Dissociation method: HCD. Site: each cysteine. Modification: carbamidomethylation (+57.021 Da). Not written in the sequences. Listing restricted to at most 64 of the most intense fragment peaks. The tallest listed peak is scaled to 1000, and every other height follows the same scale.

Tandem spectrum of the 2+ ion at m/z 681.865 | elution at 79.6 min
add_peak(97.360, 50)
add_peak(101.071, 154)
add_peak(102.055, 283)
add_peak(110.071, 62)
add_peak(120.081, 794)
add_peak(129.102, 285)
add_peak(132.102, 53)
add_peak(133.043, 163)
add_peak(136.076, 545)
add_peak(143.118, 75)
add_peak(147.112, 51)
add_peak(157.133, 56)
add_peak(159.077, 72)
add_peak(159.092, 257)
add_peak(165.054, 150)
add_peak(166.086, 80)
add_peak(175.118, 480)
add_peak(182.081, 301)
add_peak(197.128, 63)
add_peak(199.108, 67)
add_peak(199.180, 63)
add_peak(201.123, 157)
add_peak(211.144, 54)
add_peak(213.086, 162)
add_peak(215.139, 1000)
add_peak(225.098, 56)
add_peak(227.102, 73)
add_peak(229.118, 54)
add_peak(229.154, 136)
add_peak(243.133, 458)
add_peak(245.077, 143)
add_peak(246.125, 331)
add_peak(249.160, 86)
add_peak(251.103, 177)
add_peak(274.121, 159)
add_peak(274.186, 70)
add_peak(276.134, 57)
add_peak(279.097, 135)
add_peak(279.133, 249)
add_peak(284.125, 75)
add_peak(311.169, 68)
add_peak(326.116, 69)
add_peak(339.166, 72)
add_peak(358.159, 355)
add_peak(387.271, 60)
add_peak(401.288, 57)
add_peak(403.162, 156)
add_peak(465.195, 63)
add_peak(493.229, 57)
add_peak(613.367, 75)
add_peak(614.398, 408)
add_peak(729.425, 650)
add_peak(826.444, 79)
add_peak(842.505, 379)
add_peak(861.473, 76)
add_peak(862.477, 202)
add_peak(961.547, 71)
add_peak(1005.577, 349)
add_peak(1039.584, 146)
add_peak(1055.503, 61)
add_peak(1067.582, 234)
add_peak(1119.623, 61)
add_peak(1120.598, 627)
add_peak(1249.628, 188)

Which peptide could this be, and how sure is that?
LEDYIDNLLVR
Confidence in the match: 99%

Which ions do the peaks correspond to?
102.055 = immonium E | 136.076 = immonium Y | 175.118 = y1 | 201.123 = internal ID-CO | 215.139 = a2 | 229.118 = internal ID | 243.133 = b2 | 245.077 = internal ED | 251.103 = internal DY-CO | 274.186 = y2 | 279.097 = internal DY | 358.159 = b3 | 387.271 = y3 | 614.398 = y5 | 729.425 = y6 | 842.505 = y7 | 1005.577 = y8 | 1120.598 = y9 | 1249.628 = y10

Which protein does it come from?
Rab11 family-interacting protein 1 (RAB11FIP1, Q6WKZ4), residues 1251 to 1261 (not unique: other genes encoding it, 1).

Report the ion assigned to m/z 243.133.
At m/z 243.133 the ion is b2, which denotes the first 2 residues (LE), charge 1+.